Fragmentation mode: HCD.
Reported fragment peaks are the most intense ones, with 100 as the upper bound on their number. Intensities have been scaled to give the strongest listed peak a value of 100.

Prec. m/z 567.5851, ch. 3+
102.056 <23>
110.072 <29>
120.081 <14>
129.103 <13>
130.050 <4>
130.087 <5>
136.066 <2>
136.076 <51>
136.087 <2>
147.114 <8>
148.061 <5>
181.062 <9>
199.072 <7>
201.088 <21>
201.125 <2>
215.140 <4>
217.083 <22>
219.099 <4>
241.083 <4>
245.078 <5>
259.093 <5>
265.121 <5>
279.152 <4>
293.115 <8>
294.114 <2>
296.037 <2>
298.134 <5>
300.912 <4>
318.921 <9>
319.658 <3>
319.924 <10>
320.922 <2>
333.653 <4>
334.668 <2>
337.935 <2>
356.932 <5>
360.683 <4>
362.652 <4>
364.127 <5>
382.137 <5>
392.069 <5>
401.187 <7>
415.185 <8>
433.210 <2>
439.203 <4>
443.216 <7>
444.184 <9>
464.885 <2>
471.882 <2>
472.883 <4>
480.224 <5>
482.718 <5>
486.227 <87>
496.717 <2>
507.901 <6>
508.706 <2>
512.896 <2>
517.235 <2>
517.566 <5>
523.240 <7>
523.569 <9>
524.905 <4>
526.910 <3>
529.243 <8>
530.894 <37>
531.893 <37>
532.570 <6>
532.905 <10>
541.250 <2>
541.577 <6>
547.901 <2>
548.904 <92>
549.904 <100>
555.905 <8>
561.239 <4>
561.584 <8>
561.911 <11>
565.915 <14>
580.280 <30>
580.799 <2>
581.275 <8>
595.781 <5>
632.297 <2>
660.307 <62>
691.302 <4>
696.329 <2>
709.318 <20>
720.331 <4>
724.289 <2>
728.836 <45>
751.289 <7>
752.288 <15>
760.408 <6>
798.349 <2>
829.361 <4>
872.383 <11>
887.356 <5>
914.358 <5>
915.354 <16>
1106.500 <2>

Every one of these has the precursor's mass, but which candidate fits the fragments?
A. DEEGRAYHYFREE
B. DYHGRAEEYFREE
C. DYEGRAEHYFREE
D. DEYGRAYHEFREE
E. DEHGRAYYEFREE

DEHGRAYYEFREE, candidate E.

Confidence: near certain, 99%
Matched peaks: {"102.056": "imm(E)", "110.072": "imm(H)", "120.081": "imm(F)", "130.050": "y(1)-18", "136.076": "imm(Y)", "148.061": "y(1)", "217.083": "a(2)", "245.078": "b(2)", "259.093": "y(2)-18", "298.134": "b(5)^2", "333.653": "b(6)^2", "364.127": "b(3)-18", "382.137": "b(3)", "415.185": "b(7)^2", "433.210": "y(3)", "486.227": "y(11)^3", "496.717": "b(8)^2", "529.243": "y(12)^3", "561.239": "b(9)^2", "561.584": "prec-18^3", "561.911": "prec-17^3", "580.280": "y(4)", "660.307": "y(10)^2", "691.302": "y(5)-18", "709.318": "y(5)", "720.331": "y(11)-17^2", "728.836": "y(11)^2", "829.361": "b(7)", "872.383": "y(6)"}